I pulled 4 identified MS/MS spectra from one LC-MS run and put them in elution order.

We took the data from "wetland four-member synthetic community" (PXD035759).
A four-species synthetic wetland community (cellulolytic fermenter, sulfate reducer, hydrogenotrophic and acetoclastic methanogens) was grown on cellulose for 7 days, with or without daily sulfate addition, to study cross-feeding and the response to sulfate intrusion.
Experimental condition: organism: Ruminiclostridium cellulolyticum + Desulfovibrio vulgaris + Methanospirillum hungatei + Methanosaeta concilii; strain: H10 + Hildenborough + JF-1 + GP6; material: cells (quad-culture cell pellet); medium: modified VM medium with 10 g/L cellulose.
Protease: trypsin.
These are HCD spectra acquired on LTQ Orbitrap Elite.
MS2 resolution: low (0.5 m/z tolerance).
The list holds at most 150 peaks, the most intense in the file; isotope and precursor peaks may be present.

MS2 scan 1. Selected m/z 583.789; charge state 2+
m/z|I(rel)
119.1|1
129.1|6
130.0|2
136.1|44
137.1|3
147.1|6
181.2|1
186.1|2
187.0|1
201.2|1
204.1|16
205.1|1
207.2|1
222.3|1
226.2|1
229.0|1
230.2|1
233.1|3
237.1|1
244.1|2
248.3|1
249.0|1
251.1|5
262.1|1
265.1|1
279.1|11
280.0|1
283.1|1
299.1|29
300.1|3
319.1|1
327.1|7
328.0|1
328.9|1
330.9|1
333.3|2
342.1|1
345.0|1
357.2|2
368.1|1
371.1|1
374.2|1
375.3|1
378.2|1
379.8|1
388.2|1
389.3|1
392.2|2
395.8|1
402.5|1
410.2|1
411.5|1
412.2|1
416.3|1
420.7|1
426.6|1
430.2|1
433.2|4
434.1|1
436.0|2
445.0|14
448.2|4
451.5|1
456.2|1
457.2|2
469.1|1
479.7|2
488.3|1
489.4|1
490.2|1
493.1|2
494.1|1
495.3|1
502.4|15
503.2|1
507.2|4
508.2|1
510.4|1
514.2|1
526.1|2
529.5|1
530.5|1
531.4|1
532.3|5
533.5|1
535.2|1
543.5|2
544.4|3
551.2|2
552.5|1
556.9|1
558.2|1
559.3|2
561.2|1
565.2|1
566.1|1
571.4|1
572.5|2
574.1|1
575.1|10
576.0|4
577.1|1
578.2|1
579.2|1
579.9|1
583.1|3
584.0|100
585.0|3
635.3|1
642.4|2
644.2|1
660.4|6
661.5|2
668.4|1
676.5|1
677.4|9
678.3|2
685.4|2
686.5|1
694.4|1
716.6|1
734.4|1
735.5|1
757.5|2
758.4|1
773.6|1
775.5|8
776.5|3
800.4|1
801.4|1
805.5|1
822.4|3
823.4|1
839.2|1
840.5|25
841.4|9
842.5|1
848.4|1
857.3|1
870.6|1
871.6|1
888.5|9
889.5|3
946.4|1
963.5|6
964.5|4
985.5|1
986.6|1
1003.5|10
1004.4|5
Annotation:
m/z 147.1: y1
m/z 204.1: y2
m/z 319.1: y3
m/z 433.2: y4
m/z 532.3: y5
m/z 660.4: y6
m/z 775.5: y7
m/z 888.5: y8
m/z 445.0: y8++
m/z 1003.5: y9
m/z 502.4: y9++
m/z 279.1: b2
m/z 392.2: b3
m/z 507.2: b4
m/z 635.3: b5
m/z 734.4: b6
m/z 848.4: b7
m/z 963.5: b8
m/z 129.1: y1-H2O
m/z 186.1: y2-H2O
m/z 642.4: y6-H2O
m/z 757.5: y7-H2O
m/z 985.5: y9-H2O
m/z 251.1: a2
m/z 575.1: p-H2O++
m/z 434.1: y4 isotope
m/z 508.2: b4 isotope
m/z 533.5: y5 isotope
m/z 661.5: y6 isotope
m/z 758.4: y7-H2O isotope
m/z 776.5: y7 isotope
m/z 889.5: y8 isotope
m/z 964.5: b8 isotope
m/z 986.6: y9-H2O isotope
m/z 1004.4: y9 isotope
Interpretation: YDLDKVNDGK - secure

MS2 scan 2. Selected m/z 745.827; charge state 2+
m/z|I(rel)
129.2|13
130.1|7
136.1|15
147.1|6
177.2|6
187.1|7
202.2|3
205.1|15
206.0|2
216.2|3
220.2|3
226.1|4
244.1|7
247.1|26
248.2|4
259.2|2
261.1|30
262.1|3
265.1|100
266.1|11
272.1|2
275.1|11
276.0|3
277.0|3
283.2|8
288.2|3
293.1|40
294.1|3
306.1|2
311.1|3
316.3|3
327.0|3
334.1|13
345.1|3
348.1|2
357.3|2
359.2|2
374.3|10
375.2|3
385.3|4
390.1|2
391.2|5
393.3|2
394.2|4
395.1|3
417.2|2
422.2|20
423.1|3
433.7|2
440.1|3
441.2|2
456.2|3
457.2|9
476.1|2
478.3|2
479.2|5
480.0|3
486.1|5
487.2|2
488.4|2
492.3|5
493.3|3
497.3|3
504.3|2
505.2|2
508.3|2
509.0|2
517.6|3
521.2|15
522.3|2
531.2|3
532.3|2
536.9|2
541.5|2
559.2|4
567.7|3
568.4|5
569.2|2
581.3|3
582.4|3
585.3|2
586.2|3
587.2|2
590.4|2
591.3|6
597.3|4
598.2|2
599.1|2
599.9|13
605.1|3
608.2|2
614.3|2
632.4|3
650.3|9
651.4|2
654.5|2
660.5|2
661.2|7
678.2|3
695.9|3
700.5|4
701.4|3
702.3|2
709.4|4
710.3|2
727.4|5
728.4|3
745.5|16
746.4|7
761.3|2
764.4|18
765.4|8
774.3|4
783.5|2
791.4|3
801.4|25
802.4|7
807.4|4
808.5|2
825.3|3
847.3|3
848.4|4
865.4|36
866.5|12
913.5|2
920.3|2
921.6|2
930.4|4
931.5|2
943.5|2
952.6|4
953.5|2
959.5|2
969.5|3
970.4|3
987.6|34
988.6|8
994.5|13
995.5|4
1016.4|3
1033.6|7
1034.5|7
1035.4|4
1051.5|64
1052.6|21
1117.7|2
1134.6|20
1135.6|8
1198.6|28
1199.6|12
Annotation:
m/z 147.1: y1
m/z 261.1: y2
m/z 374.3: y3
m/z 521.2: y4
m/z 650.3: y5
m/z 764.4: y6
m/z 865.4: y7
m/z 994.5: y8
m/z 1051.5: y9
m/z 1198.6: y10
m/z 599.9: y10++
m/z 293.1: b2
m/z 440.1: b3
m/z 497.3: b4
m/z 727.4: b6
m/z 970.4: b8
m/z 129.2: y1-H2O
m/z 357.3: y3-NH3
m/z 504.3: y4-NH3
m/z 632.4: y5-H2O
m/z 848.4: y7-NH3
m/z 1033.6: y9-H2O
m/z 275.1: b2-H2O
m/z 422.2: b3-H2O
m/z 479.2: b4-H2O
m/z 608.2: b5-H2O
m/z 709.4: b6-H2O
m/z 265.1: a2
m/z 136.1: imm Y
m/z 375.2: y3 isotope
m/z 423.1: b3-H2O isotope
m/z 522.3: y4 isotope
m/z 651.4: y5 isotope
m/z 710.3: b6-H2O isotope
m/z 728.4: b6 isotope
m/z 765.4: y6 isotope
m/z 866.5: y7 isotope
m/z 995.5: y8 isotope
m/z 1052.6: y9 isotope
m/z 1199.6: y10 isotope
Interpretation: EYFGETNEM[Oxidation]INK - secure

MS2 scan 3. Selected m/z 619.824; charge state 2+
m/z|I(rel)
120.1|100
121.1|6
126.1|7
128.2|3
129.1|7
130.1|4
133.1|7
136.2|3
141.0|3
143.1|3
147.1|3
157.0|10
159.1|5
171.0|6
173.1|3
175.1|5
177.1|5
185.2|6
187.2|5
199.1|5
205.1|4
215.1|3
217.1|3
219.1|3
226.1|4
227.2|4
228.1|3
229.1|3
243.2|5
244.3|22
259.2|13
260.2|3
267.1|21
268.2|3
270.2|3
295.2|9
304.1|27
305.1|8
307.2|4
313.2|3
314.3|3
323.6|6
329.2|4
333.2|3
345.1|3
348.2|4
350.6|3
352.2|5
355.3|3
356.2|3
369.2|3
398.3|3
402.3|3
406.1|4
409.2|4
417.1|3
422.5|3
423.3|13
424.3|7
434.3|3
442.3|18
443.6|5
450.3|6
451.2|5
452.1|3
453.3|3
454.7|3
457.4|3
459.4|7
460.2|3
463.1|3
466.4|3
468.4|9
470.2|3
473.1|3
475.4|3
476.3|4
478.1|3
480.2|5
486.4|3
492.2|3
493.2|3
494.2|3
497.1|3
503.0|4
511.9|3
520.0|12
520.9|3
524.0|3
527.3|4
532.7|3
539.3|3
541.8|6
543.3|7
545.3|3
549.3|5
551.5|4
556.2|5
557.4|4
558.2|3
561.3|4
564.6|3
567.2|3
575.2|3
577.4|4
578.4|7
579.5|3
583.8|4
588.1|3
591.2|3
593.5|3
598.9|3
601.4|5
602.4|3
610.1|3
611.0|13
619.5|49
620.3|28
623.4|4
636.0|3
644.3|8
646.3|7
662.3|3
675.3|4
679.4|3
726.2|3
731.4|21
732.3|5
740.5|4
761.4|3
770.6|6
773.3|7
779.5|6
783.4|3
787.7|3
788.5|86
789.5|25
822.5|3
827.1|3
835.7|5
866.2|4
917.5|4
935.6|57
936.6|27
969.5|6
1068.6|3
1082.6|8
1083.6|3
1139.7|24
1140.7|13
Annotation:
m/z 147.1: y1
m/z 244.3: y2
m/z 442.3: y4
m/z 543.3: y5
m/z 644.3: y6
m/z 731.4: y7
m/z 788.5: y8
m/z 935.6: y9
m/z 468.4: y9++
m/z 1082.6: y10
m/z 1139.7: y11
m/z 157.0: b2
m/z 304.1: b3
m/z 423.3: a4
m/z 611.0: p-H2O++
m/z 120.1: imm F
m/z 732.3: y7 isotope
m/z 789.5: y8 isotope
m/z 936.6: y9 isotope
m/z 1083.6: y10 isotope
m/z 1140.7: y11 isotope
Interpretation: VGFFGSTTPTPK - secure

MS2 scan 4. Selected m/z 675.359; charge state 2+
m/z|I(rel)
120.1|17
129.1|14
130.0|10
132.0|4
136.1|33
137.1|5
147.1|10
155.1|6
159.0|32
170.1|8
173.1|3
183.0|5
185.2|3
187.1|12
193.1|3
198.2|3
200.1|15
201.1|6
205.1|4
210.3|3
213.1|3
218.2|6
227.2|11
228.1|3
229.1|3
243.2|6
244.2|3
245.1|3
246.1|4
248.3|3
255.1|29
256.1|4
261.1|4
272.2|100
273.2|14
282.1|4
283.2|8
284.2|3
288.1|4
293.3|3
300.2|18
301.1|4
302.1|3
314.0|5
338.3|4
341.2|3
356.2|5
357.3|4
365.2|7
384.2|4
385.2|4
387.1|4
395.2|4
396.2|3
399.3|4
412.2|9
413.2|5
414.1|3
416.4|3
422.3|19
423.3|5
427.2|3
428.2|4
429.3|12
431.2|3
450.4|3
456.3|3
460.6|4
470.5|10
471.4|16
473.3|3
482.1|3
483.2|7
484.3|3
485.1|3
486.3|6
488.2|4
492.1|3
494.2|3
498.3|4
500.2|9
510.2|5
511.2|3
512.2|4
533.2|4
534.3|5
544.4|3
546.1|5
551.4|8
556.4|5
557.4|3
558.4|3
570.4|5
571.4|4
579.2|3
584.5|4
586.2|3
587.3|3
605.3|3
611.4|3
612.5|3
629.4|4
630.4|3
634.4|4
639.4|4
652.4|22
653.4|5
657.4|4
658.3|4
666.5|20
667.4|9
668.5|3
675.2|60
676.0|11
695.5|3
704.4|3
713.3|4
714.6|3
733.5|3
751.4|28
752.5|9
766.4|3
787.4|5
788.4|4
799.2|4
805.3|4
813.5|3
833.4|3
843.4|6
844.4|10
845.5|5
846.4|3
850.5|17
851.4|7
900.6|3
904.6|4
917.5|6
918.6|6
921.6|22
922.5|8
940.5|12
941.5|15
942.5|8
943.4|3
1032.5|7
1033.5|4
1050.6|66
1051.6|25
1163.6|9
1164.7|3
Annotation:
m/z 147.1: y1
m/z 218.2: y2
m/z 422.3: y4
m/z 551.4: y5
m/z 652.4: y6
m/z 751.4: y7
m/z 850.5: y8
m/z 921.6: y9
m/z 1050.6: y10
m/z 1163.6: y11
m/z 300.2: b2
m/z 429.3: b3
m/z 500.2: b4
m/z 129.1: y1-H2O
m/z 200.1: y2-H2O
m/z 534.3: y5-NH3
m/z 634.4: y6-H2O
m/z 733.5: y7-H2O
m/z 283.2: b2-NH3
m/z 412.2: b3-NH3
m/z 272.2: a2
m/z 666.5: p-H2O++
m/z 120.1: imm F
m/z 423.3: y4 isotope
m/z 653.4: y6 isotope
m/z 752.5: y7 isotope
m/z 851.4: y8 isotope
m/z 922.5: y9 isotope
m/z 1051.6: y10 isotope
m/z 1164.7: y11 isotope
Interpretation: WIEAVVTEGFAK - secure